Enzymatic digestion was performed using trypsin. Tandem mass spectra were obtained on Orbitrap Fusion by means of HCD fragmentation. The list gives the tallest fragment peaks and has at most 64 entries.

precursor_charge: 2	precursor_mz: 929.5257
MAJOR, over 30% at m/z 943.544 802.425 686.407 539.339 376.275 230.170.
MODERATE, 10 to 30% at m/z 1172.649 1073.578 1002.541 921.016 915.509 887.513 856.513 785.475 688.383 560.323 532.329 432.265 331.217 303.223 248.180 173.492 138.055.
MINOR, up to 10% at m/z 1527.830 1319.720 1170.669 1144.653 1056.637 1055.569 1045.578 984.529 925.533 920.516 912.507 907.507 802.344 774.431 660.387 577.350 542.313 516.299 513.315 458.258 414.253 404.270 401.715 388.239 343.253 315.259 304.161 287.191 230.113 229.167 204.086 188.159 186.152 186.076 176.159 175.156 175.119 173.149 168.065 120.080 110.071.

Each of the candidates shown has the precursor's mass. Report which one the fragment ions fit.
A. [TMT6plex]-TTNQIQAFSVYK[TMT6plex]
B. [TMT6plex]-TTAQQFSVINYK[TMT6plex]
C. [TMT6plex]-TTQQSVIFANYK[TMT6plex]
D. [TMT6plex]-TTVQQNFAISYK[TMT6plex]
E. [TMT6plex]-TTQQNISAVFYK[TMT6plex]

Option: E; peptide: [TMT6plex]-TTQQNISAVFYK[TMT6plex].

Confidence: confident
Peak labels:
376.275 y1
539.339 y2
686.407 y3
785.475 y4
856.513 y5
943.544 y6
1056.637 y7
1170.669 y8
1527.830 y11
331.217 b1
432.265 b2
560.323 b3
688.383 b4
802.425 b5
915.509 b6
1002.541 b7
1073.578 b8
1172.649 b9
1319.720 b10
925.533 y6-H2O
414.253 b2-H2O
542.313 b3-H2O
984.529 b7-H2O
1055.569 b8-H2O
303.223 a1
404.270 a2
532.329 a3
660.387 a4
774.431 a5
887.513 a6
1045.578 a8
1144.653 a9
920.516 precursor-H2O++
921.016 precursor-NH3++
230.113 internal TQ
120.080 imm. F
230.170 whole tag